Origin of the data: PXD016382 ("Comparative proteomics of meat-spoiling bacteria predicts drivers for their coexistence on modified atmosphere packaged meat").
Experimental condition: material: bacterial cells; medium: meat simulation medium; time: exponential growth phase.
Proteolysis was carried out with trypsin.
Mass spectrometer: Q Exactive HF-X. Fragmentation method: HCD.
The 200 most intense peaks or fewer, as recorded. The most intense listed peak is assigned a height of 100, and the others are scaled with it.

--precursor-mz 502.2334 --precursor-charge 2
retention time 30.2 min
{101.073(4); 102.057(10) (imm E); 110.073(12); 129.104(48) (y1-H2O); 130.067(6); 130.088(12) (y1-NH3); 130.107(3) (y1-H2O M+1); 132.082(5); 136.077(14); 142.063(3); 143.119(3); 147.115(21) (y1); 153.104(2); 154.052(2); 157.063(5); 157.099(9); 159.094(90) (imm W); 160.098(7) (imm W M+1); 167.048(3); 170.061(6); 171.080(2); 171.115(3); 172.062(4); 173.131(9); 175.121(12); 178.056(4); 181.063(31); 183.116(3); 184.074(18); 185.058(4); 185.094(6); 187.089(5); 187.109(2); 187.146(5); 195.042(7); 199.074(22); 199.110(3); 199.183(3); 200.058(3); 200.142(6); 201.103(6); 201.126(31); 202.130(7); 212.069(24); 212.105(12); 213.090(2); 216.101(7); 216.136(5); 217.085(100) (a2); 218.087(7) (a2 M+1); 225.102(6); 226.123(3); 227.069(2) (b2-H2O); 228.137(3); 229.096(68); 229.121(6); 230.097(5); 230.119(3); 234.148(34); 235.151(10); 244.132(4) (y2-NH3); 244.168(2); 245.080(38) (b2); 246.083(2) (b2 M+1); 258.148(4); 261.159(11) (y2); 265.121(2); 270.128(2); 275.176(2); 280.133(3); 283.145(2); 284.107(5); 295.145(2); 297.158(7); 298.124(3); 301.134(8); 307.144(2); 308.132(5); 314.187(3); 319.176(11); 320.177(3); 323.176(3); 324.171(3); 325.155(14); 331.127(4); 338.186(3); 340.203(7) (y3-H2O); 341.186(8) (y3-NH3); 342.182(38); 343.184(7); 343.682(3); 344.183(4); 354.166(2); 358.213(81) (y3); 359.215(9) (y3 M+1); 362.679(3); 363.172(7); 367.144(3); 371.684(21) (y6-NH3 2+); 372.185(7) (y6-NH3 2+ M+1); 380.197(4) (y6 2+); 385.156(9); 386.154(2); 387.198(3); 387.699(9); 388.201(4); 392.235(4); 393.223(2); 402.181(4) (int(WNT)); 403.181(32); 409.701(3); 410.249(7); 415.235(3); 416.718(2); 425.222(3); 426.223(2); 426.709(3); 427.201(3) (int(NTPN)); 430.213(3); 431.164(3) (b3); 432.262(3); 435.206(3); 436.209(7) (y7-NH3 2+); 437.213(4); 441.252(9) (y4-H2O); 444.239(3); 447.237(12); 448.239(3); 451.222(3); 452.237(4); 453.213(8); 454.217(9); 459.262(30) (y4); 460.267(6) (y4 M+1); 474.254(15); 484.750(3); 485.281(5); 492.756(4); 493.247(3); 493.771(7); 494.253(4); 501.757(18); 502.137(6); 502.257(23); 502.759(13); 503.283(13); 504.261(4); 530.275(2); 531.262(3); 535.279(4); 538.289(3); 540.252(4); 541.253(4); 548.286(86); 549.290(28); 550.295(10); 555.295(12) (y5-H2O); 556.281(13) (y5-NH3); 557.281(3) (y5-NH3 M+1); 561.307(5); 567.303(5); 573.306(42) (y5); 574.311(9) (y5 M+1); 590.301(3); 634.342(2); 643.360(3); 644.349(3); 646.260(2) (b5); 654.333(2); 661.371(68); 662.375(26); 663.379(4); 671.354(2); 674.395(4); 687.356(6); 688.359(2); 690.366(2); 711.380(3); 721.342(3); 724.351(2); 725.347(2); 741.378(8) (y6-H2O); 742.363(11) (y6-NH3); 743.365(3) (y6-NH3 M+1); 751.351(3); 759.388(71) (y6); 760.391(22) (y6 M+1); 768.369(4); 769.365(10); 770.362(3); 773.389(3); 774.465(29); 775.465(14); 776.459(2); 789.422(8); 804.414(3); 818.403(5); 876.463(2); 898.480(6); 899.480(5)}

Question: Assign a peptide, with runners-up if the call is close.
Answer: DEWNTPNK, 0.99

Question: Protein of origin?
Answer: D-alanyl carrier protein (dltC, A0AB35FYA6, Leuconostoc gelidum), residues 61 to 68; it is shared, with other genes numbering 1.

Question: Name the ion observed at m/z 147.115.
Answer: That's y1 at m/z 147.115, in other words the last residue (K), charge 1+.